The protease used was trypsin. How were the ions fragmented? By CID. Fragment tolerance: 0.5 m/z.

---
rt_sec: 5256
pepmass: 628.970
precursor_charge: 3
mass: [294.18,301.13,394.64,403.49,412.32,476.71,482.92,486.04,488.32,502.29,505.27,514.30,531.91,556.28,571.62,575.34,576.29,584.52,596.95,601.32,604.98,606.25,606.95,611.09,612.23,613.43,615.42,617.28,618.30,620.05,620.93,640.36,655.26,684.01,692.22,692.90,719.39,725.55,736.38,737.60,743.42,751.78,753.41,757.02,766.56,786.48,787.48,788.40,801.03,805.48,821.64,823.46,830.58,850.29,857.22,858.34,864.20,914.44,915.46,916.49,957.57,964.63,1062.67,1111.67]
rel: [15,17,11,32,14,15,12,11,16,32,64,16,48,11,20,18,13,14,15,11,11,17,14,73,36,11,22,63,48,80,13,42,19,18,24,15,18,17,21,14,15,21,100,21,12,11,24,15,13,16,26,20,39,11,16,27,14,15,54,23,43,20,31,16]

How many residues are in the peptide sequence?
Length: 17 residues.

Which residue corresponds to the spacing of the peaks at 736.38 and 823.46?
The distance between the peaks is 87.08, which fits the residue mass of serine (S), 87.03.

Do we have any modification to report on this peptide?
Yes, record a heavy SILAC label on K17.

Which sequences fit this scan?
{"QGEHGNISFGDQLFEAK(+8)": 0.99}

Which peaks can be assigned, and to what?
mz,ion
505.27,b(10)-H2O++
915.46,y(8)
531.91,y(9)++
830.58,b(15)++
502.29,y(4)
1062.67,y(9)
858.34,y(7)
916.49,y(8) iso1
615.42,y(5)
757.02,b(14)-H2O++
736.38,b(7)
823.46,b(8)
575.34,y(10)++
606.25,b(6)-NH3
514.30,b(10)++
743.42,y(6)
476.71,b(9)-H2O++
412.32,b(8)++
486.04,b(9)++

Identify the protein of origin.
PTS system glucose-specific EIICBA component (ptsG, A6QDH3), residues 665 to 681.

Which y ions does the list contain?
y4, y5, y6, y7, y8, y9 and y10.

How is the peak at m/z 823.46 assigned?
The peak at m/z 823.46 is b(8): the first 8 residues (QGEHGNIS), charge 1+.

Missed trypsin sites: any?
Zero missed sites.